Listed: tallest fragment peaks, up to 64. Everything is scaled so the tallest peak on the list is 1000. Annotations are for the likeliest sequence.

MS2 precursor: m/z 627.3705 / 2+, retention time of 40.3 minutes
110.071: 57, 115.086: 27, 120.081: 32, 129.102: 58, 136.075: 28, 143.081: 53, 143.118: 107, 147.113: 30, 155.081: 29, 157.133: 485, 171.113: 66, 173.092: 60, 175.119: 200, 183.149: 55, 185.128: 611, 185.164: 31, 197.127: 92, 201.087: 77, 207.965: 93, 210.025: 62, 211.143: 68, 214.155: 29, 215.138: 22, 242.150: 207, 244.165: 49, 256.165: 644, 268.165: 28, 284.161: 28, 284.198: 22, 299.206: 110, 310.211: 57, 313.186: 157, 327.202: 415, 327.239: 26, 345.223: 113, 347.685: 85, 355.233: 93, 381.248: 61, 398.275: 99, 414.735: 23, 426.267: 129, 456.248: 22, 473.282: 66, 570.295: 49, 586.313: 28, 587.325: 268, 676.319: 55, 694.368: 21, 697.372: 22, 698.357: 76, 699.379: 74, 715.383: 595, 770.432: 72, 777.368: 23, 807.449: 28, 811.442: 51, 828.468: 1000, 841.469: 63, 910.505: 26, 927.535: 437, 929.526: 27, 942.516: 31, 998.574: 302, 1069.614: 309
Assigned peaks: 175.119 = y1, 345.223 = y3, 473.282 = y4, 587.325 = y5, 715.383 = y6, 828.468 = y7, 414.735 = y7(2+), 927.535 = y8, 998.574 = y9, 1069.614 = y10, 185.128 = b2, 256.165 = b3, 327.202 = b4, 426.267 = b5, 570.295 = y5-NH3, 698.357 = y6-NH3, 811.442 = y7-NH3, 910.505 = y8-NH3, 157.133 = a2, 299.206 = a4, 398.275 = a5, 115.086 = int(AA-CO), 143.081 = int(AA), 143.118 = int(AV-CO), 171.113 = int(AV), 214.155 = int(LQ-CO), 242.150 = int(LQ), 284.198 = int(AVL), 355.233 = int(LAAV)
Ranking:
#1 ALAAVLQNQGLR: 99%
Mass error: +1.0 ppm; Intensity explained: 79%; Source protein: HEPN domain-containing protein (RAM_41340, A0A9R0P5T4); Taxon: Amycolatopsis mediterranei; Observed mass: 1252.726 Da

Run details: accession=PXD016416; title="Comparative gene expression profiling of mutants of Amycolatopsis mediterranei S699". Species: Amycolatopsis mediterranei S699. Cleavage enzyme: trypsin. The mass spectrometer used for acquisition was Q Exactive.